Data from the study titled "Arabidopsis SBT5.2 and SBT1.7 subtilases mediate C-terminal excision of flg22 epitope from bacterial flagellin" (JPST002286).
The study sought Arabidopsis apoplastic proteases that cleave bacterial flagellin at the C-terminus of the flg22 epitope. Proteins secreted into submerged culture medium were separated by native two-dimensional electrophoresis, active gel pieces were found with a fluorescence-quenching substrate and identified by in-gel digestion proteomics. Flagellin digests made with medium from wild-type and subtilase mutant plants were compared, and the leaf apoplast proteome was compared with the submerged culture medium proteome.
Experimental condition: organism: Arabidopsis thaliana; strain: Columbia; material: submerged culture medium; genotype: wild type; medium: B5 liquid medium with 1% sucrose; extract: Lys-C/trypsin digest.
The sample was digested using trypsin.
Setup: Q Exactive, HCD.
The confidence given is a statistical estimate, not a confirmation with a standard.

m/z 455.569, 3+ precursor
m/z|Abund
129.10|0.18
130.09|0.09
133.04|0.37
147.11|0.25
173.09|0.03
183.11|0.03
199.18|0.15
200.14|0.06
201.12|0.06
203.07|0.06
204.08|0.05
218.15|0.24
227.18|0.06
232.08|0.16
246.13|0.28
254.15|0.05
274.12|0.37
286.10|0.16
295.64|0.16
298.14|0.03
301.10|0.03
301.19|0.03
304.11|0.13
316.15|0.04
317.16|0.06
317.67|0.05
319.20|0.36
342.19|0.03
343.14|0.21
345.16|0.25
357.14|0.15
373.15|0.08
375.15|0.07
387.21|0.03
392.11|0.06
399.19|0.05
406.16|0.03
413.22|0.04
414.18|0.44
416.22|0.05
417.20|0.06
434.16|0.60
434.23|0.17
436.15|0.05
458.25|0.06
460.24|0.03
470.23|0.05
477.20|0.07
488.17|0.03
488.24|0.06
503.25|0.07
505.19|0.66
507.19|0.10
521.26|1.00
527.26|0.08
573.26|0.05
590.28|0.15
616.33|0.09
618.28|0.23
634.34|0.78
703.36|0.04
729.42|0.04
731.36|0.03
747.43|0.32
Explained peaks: 147.11 (y1 +K) | 218.15 (y2 +A) | 319.20 (y3 +T) | 434.23 (y4 +D) | 521.26 (y5 +S) | 634.34 (y6 +L) | 317.67 (y6++) | 747.43 (y7 +L) | 274.12 (b2 +C(+57.02)L) | 434.16 (b3 +C(+57.02)) | 505.19 (b4 +A) | 618.28 (b5 +I) | 731.36 (b6 +L) | 129.10 (y1-H2O) | 130.09 (y1-NH3) | 200.14 (y2-H2O) | 201.12 (y2-NH3) | 301.19 (y3-H2O) | 416.22 (y4-H2O) | 417.20 (y4-NH3) | 503.25 (y5-H2O) | 616.33 (y6-H2O) | 729.42 (y7-H2O) | 133.04 (a1) | 246.13 (a2) | 406.16 (a3) | 477.20 (a4) | 590.28 (a5) | 703.36 (a6) | 173.09 (TA internal) | 199.18 (IL-CO internal) | 203.07 (SD internal) | 204.08 (C(+57.02)A-CO internal) | 227.18 (IL internal) | 232.08 (C(+57.02)A internal) | 286.10 (SDT-H2O internal) | 298.14 (LSD-H2O internal) | 304.11 (SDT internal) | 316.15 (LSD internal) | 345.16 (LC(+57.02)A internal) | 375.15 (SDTA internal) | 458.25 (LC(+57.02)AI internal)
Best candidate: C(+57.02)LC(+57.02)AILLSDTAK
Reliability: 99%
Alternatives: nothing close
PTMs: carbamidomethylation on C1 and carbamidomethylation on C3 | Chemical formula: C57H101N15O19S2 | Theoretical neutral mass: 1363.6840 Da | Explained intensity: 81% | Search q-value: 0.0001 | Order taken from the database: C1-L2